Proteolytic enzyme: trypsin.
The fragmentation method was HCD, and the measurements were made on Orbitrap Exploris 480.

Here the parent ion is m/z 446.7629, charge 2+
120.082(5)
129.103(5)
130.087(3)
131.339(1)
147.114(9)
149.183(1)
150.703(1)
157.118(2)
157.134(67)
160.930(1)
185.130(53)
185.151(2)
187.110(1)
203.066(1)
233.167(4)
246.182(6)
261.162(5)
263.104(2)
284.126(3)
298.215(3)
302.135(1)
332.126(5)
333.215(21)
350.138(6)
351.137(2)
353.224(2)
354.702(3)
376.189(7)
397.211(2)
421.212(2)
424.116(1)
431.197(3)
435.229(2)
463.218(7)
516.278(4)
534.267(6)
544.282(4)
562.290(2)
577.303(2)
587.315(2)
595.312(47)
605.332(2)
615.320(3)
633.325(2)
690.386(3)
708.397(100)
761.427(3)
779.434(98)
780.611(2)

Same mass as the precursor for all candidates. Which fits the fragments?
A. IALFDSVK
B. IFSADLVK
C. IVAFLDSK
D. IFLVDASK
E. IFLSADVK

A. The b and y ion matches total 9 for A, 4 for B, 2 for C, 3 for D and 4 for E.

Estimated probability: 99%
Peak assignments:
mz,ion
120.082,imm. F
129.103,y1-H2O
130.087,y1-NH3
147.114,y1
157.134,a2
185.130,b2
187.110,internal SV
203.066,internal DS
233.167,internal LF-CO
246.182,y2
261.162,internal LF
263.104,internal FD
284.126,internal DSV-H2O
298.215,b3
302.135,internal DSV
332.126,internal FDS-H2O
333.215,y3
350.138,internal FDS
354.702,y6 2+
376.189,internal LFD
463.218,internal LFDS
577.303,y5-H2O
595.312,y5
690.386,y6-H2O
708.397,y6
761.427,y7-H2O
779.434,y7